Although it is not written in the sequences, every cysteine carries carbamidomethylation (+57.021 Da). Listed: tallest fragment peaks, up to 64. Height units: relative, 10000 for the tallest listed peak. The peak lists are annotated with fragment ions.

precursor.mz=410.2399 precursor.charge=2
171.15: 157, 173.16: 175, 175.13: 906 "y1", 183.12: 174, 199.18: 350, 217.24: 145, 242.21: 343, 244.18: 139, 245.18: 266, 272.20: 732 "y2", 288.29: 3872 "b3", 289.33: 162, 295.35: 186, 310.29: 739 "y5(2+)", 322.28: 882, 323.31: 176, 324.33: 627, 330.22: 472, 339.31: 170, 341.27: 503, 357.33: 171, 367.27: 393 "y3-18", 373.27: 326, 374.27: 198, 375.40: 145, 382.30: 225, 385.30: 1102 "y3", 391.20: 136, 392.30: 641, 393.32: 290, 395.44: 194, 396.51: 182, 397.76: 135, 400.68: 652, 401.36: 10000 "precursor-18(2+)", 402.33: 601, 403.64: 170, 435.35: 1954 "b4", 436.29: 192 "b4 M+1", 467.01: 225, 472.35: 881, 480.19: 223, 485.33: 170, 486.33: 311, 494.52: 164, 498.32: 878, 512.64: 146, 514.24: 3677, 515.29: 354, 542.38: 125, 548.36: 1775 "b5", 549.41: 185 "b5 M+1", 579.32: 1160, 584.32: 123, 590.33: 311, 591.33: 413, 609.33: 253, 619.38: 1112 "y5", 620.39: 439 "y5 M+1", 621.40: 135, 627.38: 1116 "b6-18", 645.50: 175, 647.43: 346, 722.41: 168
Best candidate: ISSFLPR (0.50); GDVLIFR (0.20); VYATLPR (0.10); something else (0.20)
Different peptides fit this precursor.
Measured neutral mass: 818.465 Da

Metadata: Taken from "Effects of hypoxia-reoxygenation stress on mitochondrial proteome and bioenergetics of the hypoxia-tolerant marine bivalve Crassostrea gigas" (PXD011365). Taxonomy: Magallana gigas. Protease used: trypsin. MS2 resolution: low (0.5 m/z tolerance).